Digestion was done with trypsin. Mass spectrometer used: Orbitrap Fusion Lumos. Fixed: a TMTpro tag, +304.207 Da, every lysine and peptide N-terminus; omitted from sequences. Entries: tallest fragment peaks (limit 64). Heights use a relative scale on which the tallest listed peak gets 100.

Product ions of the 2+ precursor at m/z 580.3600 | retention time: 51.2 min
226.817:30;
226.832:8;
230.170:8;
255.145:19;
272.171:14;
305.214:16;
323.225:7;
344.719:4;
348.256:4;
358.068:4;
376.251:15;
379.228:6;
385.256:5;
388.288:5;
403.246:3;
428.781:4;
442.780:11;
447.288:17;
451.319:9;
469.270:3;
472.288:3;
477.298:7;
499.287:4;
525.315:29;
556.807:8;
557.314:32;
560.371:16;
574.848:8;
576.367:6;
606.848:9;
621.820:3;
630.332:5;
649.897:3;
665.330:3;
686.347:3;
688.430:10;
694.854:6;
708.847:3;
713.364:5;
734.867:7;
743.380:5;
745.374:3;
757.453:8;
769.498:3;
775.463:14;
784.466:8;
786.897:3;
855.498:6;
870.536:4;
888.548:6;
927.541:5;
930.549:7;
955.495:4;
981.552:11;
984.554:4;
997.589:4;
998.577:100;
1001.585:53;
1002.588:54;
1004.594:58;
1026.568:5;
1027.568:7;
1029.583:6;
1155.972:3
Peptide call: AAIQSLPR
Assignment confidence: low
Runners-up: AALQSIPR - low
Measured neutral mass: 1158.705 Da
Labelled peaks (top candidate): 255.15 [y2-NH3] | 272.17 [y2] | 305.21 [intact tag] | 348.26 [a1] | 376.25 [b1] | 385.26 [y3] | 447.29 [b2] | 472.29 [y4] | 560.37 [b3] | 688.43 [b4] | 757.45 [b5-H2O] | 775.46 [b5] | 784.47 [y7] | 870.54 [b6-H2O] | 888.55 [b6]